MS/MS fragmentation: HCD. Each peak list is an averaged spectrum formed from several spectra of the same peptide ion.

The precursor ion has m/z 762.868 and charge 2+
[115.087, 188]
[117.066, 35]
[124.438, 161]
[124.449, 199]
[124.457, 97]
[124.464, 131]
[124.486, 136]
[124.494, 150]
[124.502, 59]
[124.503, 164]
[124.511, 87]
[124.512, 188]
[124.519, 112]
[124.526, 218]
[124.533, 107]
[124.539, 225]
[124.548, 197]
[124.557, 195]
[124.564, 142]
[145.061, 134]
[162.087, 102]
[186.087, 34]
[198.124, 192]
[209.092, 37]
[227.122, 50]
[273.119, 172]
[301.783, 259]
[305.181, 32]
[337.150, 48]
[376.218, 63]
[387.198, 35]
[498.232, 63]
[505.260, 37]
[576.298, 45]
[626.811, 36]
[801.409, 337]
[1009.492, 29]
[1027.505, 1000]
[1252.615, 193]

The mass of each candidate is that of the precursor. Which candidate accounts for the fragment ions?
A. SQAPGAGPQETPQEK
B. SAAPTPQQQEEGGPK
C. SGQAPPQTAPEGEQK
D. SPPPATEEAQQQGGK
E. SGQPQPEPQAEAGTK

The answer is E.

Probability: 99%
Explained peaks: a2 at 117.066, b2 at 145.061, b3 at 273.119, y3 at 305.181, y4 at 376.218, b5 at 498.232, y5 at 505.260, y6 at 576.298, y12(2+) at 626.811, y8 at 801.409, y10-H2O at 1009.492, y10 at 1027.505, y12 at 1252.615